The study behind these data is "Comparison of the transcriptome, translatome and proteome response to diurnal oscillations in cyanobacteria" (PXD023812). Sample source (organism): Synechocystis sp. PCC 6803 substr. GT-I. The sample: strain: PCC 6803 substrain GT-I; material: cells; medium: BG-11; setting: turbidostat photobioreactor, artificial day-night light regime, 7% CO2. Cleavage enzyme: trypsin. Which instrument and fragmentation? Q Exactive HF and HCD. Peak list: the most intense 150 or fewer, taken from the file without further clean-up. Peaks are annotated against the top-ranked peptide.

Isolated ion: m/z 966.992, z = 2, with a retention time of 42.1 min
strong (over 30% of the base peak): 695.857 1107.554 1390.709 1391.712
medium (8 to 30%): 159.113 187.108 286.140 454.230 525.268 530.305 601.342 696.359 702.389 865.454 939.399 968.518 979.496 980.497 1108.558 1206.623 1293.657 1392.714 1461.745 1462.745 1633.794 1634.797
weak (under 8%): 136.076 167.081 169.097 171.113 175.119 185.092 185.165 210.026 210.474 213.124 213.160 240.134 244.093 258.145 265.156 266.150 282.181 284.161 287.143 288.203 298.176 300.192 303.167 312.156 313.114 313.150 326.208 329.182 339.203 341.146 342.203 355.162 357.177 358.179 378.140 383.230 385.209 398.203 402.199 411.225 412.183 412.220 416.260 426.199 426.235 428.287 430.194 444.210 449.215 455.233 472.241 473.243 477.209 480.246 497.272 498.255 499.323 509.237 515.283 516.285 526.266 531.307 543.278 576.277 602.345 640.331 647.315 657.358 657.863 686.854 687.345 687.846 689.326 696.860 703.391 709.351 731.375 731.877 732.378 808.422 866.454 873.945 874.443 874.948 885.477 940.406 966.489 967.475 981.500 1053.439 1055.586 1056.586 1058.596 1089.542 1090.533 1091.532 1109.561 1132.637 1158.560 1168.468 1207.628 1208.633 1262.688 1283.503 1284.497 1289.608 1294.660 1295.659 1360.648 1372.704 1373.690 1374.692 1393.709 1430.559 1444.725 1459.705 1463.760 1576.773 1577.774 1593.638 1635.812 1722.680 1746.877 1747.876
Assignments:
y1 +R 175.119
y2 +L 288.203
y3 +Q 416.260
y4 +N 530.305
y5 +A 601.342
y6 +T 702.389
y7 +Y 865.454
y8 +N 979.496
y9 +Q 1107.554
y10 +V 1206.623
y11 +S 1293.657
y12 +P 1390.709
y12++ 695.857
y13 +A 1461.745
y13++ 731.375
y14 +D 1576.773
y15 +G 1633.794
y16 +L 1746.877
y16++ 873.945
b2 +SV 187.108
b3 +L 300.192
b5 +GD 472.241
b6 +A 543.278
b7 +P 640.331
y9-H2O 1089.542
y9-NH3 1090.533
y12-H2O 1372.704
y12-NH3 1373.690
y12-H2O++ 686.854
y12-NH3++ 687.345
y13-NH3 1444.725
b2-H2O 169.097
b3-H2O 282.181
b4-H2O 339.203
b5-H2O 454.230
b6-H2O 525.268
b8-H2O 709.351
b9-H2O 808.422
a2 159.113
a6 515.283
internal PS-H2O 167.081
internal LG 171.113
internal PS 185.092
internal VL-CO 185.165
internal VL 213.160
internal GDA 244.093
internal PSV-H2O 266.150
internal PSV 284.161
internal LGD 286.140
internal GDAP 341.146
internal LGDA 357.177
internal VLGD 385.209
internal PSVQ 412.220
internal PSVQN 526.266
internal PSVQNY 689.326
imm Y 136.076
internal LGD isotope 287.143
internal LGDA isotope 358.179
b5-H2O isotope 455.233
b5 isotope 473.243
a6 isotope 516.285
y4 isotope 531.307
y5 isotope 602.345
y12-NH3++ isotope 687.846
y12++ isotope 696.359
y12++ 2nd isotope 696.860
y6 isotope 703.391
y13++ isotope 731.877
y13++ 2nd isotope 732.378
y7 isotope 866.454
y16++ isotope 874.443
y16++ 2nd isotope 874.948
y8 isotope 980.497
y8 2nd isotope 981.500
y9-NH3 isotope 1091.532
y9 isotope 1108.558
y9 2nd isotope 1109.561
y10 isotope 1207.628
y10 2nd isotope 1208.633
y11 isotope 1294.660
y11 2nd isotope 1295.659
y12-NH3 isotope 1374.692
y12 isotope 1391.712
y12 2nd isotope 1392.714
y12 3rd isotope 1393.709
y13 isotope 1462.745
y13 2nd isotope 1463.760
y14 isotope 1577.774
y15 isotope 1634.797
y15 2nd isotope 1635.812
y16 isotope 1747.876
Hits:
#1 SVLGDAPSVQNYTANQLR [confident]
Formula: C82H133N25O29 | Bond coverage: 16 of 17 | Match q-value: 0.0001 | Neutral mass: 1931.969 Da | Residues whose order the peaks leave open: S1-V2